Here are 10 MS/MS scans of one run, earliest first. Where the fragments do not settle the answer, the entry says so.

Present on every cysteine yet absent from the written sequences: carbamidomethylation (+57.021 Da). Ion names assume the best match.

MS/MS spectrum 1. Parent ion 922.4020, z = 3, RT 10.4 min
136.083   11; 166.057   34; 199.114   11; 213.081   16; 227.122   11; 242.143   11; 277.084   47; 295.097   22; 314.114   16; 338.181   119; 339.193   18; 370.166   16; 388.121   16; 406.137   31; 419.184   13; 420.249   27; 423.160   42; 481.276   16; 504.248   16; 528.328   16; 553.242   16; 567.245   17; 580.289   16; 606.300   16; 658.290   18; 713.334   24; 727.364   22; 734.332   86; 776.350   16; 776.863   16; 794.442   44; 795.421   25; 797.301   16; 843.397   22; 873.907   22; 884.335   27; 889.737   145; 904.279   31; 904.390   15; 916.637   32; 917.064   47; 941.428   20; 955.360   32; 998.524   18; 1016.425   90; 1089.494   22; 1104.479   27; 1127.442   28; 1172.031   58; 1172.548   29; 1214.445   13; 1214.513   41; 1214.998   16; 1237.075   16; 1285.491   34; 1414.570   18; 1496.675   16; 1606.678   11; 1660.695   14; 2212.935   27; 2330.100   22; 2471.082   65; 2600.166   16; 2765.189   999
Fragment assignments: 338.181: y2, 567.245: y4, 797.301: y6, 884.335: y7, 955.360: y8, 1127.442: y10, 1414.570: y13, 1660.695: y15, 553.242: b10²⁺, 776.350: b14²⁺, 941.428: b18²⁺, 1172.031: y21-H3PO4²⁺, 843.397: b8-H2O, 504.248: b10-H3PO4²⁺, 727.364: b14-H3PO4²⁺, 889.737: precursor-H3PO4³⁺
Sequence: GPVARGS[+79.9663]REDFVEASTAASDDNDYR
Certainty: probable
PTMs: phosphorylation on S7 | Chemical formula: C110H170N35O47P | Theoretical neutral mass: 2764.1726 Da | Order taken from the database: G1-D10, F11-V12, E13-A14, T16-A17, N22-D23, Y24-R25

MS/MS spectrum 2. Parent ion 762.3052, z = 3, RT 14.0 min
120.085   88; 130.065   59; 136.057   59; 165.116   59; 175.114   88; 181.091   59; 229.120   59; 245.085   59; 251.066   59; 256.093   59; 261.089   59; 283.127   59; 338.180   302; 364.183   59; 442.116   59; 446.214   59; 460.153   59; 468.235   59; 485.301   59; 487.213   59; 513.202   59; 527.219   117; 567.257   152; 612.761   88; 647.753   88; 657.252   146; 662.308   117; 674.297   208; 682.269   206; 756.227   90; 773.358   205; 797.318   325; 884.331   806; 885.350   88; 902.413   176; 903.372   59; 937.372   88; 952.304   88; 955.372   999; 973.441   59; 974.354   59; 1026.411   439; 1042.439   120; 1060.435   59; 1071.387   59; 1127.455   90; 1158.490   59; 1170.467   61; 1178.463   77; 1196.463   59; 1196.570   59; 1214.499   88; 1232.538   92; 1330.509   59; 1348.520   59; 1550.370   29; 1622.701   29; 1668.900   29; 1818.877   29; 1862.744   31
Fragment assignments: 338.180: y2, 567.257: y4, 682.269: y5, 797.318: y6, 884.331: y7, 955.372: y8, 1026.411: y9, 1127.455: y10, 1214.499: y11, 1330.509: b12, 974.354: b18²⁺, 937.372: y8-H2O, 1196.463: y11-H2O, 527.219: b5-H3PO4, 674.297: b6-H3PO4, 773.358: b7-H3PO4, 902.413: b8-H3PO4, 973.441: b9-H3PO4, 487.213: b9-H3PO4²⁺, 1232.538: b12-H3PO4, 657.252: b12-NH3²⁺
Sequence: GS[+79.9663]REDFVEASTAASDDNDYR
Certainty: confident
PTMs: phosphorylation on S2 | Chemical formula: C89H134N27O42P | Theoretical neutral mass: 2283.8917 Da | Order taken from the database: G1-A9, N17-D18, Y19-R20

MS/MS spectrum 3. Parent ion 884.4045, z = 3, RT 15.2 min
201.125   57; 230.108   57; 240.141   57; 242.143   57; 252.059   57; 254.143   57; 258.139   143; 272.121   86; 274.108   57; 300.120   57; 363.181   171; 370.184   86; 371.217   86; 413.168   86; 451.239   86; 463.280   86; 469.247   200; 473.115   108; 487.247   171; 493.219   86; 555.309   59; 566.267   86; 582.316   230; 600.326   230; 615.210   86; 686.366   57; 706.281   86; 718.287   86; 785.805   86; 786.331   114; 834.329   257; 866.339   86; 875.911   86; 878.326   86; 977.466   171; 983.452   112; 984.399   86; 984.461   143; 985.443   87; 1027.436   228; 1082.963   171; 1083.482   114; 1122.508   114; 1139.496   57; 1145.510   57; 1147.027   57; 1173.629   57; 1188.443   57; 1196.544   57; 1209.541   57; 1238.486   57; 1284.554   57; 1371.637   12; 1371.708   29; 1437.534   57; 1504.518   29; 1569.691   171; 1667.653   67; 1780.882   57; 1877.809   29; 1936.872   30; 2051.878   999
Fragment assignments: 984.461: y9, 1238.486: y11, 785.805: y15²⁺, 1667.653: y16, 834.329: y16²⁺, 2051.878: y20, 1082.963: y21²⁺, 1147.027: y22²⁺, 258.139: b3, 487.247: b5, 600.326: b6, 1284.554: y13-H3PO4, 1569.691: y16-H3PO4, 977.466: y20-H3PO4²⁺, 469.247: b5-H2O, 582.316: b6-H2O, 1780.882: b19-H3PO4, 272.121: int. PSS
Sequence: ASVTQIPSSLPTSGSSS[+79.9663]PNSGHETSR
Certainty: unlikely
Alternatives: ASVTQIPSSLPTSGSSSPNSGHETS[+79.9663]R, unlikely; ASVTQIPSSLPTSGSSSPNS[+79.9663]GHETSR, unlikely; ASVTQIPSSLPTSGSSSPNSGHET[+79.9663]SR, unlikely
Positional isomers that this scan does not fully resolve.

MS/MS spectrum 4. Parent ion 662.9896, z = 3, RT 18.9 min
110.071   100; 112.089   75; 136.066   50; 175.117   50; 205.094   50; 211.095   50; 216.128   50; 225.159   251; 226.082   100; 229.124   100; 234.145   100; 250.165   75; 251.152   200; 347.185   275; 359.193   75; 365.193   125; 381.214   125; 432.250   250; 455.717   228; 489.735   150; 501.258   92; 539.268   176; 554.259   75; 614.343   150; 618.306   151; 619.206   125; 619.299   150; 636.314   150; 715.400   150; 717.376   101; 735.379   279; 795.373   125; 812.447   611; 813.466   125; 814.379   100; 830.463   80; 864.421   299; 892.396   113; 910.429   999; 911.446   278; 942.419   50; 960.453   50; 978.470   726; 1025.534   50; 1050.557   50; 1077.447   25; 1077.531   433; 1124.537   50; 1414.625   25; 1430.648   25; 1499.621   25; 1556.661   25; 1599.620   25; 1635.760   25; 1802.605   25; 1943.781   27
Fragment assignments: 234.145: y2, 432.250: y4, 910.429: y8, 455.717: y8²⁺, 251.152: b2, 365.193: b3, 636.314: b6, 735.379: b7, 864.421: b8, 978.470: b9, 489.735: b9²⁺, 1077.531: b10, 539.268: b10²⁺, 715.400: y7-H3PO4, 795.373: y7-H2O, 812.447: y8-H3PO4, 347.185: b3-H2O, 960.453: b9-H2O, 110.071: imm(H)
Sequence: HLNPSSVENVPTLS[+79.9663]PTSK
Certainty: confident
PTMs: phosphorylation on S14 | Chemical formula: C82H136N23O32P | Theoretical neutral mass: 1985.9459 Da | Order taken from the database: H1-L2, P4-S6, P11-S14, P15-T16, S17-K18

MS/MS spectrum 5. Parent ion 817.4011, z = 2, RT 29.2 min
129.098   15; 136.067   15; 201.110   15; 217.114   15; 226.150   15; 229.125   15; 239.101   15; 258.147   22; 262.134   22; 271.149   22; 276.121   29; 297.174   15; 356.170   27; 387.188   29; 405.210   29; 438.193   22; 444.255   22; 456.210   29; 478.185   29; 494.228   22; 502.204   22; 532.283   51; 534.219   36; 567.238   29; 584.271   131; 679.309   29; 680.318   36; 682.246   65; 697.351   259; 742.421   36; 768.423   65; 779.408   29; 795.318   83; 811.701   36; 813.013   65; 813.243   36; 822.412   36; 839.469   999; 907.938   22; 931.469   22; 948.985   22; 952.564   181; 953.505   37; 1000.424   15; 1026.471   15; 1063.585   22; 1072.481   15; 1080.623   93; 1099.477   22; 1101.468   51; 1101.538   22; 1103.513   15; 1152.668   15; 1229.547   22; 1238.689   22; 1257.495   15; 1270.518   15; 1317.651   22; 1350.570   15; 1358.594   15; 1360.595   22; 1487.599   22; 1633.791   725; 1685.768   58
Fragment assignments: 532.283: y5, 742.421: y7, 839.469: y8, 952.564: y9, 1080.623: y10, 1238.689: y12, 682.246: b6, 795.318: b7, 229.125: y2-NH3, 1063.585: y10-NH3, 456.210: b5-H3PO4, 584.271: b6-H3PO4, 697.351: b7-H3PO4, 768.423: precursor-H3PO4²⁺, 1633.791: precursor
Sequence: LDS[+79.9663]SAQLPPISQAAR
Certainty: likely
Alternatives: LDSS[+79.9663]AQLPPISQAAR, unlikely
Positional isomers that this scan does not fully resolve.

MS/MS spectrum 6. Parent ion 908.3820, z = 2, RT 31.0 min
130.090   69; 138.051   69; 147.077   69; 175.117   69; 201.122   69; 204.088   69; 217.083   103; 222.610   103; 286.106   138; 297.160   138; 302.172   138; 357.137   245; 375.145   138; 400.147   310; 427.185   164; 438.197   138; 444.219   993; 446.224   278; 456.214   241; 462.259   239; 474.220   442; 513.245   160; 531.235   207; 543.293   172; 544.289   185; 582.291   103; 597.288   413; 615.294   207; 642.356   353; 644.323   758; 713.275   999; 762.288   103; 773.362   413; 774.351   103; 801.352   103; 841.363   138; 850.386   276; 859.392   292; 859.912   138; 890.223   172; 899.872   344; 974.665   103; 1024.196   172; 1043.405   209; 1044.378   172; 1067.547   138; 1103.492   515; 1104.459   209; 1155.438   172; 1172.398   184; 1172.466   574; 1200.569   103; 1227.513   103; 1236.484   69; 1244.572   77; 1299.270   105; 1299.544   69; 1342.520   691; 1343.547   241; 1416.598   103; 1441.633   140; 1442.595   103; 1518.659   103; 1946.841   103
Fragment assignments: 400.147: y3, 713.275: y6, 1043.405: y9, 1342.520: y12, 1441.633: y13, 217.083: b2, 375.145: b4, 474.220: b5, 531.235: b6, 644.323: b7, 773.362: b8, 1103.492: b11, 1416.598: b14, 201.122: y2-H3PO4, 302.172: y3-H3PO4, 615.294: y6-H3PO4, 1244.572: y12-H3PO4, 286.106: b3-H2O, 357.137: b4-H2O, 456.214: b5-H2O, 446.224: a5, 859.392: precursor-H3PO4²⁺, 899.872: precursor-NH3²⁺
Sequence: SESAVGIESNEPSETS[+79.9663]L
Certainty: possible
Alternatives: SESAVGIESNEPSET[+79.9663]SL, possible
Positional isomers that this scan does not fully resolve.

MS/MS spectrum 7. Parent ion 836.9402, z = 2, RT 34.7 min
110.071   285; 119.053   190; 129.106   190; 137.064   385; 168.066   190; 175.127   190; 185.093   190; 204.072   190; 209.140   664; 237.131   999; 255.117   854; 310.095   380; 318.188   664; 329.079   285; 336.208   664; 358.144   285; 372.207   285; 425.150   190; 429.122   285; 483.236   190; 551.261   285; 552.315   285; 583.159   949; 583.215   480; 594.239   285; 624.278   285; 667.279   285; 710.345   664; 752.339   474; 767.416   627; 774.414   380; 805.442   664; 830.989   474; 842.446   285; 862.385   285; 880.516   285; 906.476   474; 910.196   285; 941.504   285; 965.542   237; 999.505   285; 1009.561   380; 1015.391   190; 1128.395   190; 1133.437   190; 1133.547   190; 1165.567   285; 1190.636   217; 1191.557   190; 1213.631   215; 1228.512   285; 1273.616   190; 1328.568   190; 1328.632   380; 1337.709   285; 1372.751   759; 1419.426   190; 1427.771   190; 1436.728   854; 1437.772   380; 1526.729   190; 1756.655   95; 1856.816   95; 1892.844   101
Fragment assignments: 906.476: y8, 1190.636: y11, 1337.709: y12, 1436.728: y13, 237.131: b2, 336.208: b3, 767.416: b7, 880.516: b8, 1009.561: b9, 1213.631: b11, 1328.632: b12, 1372.751: y13-CH4SO, 318.188: b3-H2O, 209.140: a2, 110.071: imm(H)
Sequence: HVVFGQVIEGM[+15.9949]DVVK
Certainty: probable
PTMs: oxidation on M11 | Chemical formula: C75H121N19O22S | Theoretical neutral mass: 1671.8654 Da | Order taken from the database: H1-V2, G5-V7, G10-M11, V13-K15

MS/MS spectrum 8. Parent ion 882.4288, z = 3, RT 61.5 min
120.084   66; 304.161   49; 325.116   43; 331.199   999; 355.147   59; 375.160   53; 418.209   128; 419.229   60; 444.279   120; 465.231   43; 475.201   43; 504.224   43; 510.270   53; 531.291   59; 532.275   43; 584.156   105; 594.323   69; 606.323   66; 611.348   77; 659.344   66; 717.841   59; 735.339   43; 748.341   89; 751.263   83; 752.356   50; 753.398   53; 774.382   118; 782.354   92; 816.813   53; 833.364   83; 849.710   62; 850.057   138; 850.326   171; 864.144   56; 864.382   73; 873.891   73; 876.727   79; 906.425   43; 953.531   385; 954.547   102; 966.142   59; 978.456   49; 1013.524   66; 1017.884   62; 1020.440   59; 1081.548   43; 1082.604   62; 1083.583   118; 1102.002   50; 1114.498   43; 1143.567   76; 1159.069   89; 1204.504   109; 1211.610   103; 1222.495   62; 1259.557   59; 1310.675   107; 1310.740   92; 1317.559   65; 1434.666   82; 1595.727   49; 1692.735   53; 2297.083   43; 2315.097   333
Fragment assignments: 331.199: y3, 444.279: y4, 953.531: y9, 1082.604: y10, 1211.610: y11, 606.323: y11²⁺, 1310.675: y12, 751.263: b6, 850.326: b7, 475.201: b8²⁺, 1020.440: b9, 1222.495: b11, 1434.666: b13, 717.841: b13²⁺, 782.354: b14²⁺, 1692.735: b15, 2315.097: b21, 752.356: b7-H3PO4, 1204.504: b11-H2O, 1317.559: b12-H2O, 2297.083: b21-H2O, 510.270: int. PQNGI
Sequence: S[+79.9663]PKDDQVVADSIVEEPQNGIIPSK
Certainty: probable
PTMs: phosphorylation on S1 | Chemical formula: C110H182N29O44P | Theoretical neutral mass: 2644.2633 Da | Order taken from the database: S1-Q6, D10-S11, P16-I20, P22-K24

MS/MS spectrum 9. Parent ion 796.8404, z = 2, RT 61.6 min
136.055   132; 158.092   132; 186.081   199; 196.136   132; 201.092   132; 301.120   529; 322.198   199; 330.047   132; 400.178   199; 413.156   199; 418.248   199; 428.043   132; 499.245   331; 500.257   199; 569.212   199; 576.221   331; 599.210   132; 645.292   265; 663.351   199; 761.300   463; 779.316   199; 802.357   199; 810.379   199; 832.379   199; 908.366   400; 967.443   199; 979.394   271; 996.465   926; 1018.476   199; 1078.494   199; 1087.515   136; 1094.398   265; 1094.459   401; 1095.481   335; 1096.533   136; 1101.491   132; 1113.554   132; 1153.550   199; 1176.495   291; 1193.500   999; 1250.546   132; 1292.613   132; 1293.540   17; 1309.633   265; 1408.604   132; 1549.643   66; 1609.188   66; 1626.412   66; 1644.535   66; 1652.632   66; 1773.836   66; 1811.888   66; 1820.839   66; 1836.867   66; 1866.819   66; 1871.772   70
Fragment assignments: 576.221: y4, 761.300: y6, 908.366: y7, 979.394: y8, 1193.500: y10, 301.120: b3, 400.178: b4, 499.245: b5, 832.379: b8, 810.379: y7-H3PO4, 996.465: y9-H3PO4, 1176.495: y10-NH3, 1309.633: y12-H3PO4, 158.092: a2
Sequence: NADVVDAFNASS[+79.9663]FR
Certainty: possible
Alternatives: NADVVDAFNAS[+79.9663]SFR, possible
Positional isomers that this scan does not fully resolve.

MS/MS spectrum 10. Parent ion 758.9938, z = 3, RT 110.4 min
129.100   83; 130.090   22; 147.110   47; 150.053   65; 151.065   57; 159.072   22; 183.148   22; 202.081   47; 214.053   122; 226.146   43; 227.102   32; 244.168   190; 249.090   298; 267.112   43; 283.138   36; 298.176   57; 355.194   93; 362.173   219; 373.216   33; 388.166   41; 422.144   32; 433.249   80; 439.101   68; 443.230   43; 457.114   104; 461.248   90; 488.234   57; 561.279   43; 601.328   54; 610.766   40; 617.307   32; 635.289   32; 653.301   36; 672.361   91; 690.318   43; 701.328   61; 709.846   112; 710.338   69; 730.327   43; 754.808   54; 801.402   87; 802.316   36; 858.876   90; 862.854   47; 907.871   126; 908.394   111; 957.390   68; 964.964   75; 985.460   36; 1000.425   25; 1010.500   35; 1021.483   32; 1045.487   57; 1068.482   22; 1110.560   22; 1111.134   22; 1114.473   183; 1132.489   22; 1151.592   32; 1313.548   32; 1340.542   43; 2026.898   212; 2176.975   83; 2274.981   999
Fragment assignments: 147.110: y1, 244.168: y2, 488.234: y4, 601.328: y5, 672.361: y6, 801.402: y7, 1045.487: y9, 1132.489: y10, 709.846: y13²⁺, 907.871: y16²⁺, 957.390: y17²⁺, 2026.898: y18, 249.090: b2, 362.173: b3, 461.248: b4, 802.316: b14²⁺, 355.194: y3-H2O, 1114.473: y10-H2O, 701.328: y13-NH3²⁺, 858.876: y16-H3PO4²⁺, 964.964: y18-H3PO4²⁺, 298.176: b3-CH4SO, 443.230: b4-H2O, 433.249: a4, 2274.981: precursor, 227.102: int. EP
Sequence: TM[+15.9949]LVS[+79.9663]NDASKSDEEAIDEPK
Certainty: possible
Alternatives: TM[+15.9949]LVSNDAS[+79.9663]KSDEEAIDEPK, unlikely; TM[+15.9949]LVSNDASKS[+79.9663]DEEAIDEPK, unlikely
Positional isomers that this scan does not fully resolve.

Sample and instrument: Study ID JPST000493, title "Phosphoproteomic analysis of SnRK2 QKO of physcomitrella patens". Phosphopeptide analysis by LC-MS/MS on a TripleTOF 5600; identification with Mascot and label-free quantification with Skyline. The proteins were cleaved with trypsin. These spectra were measured on TripleTOF 5600.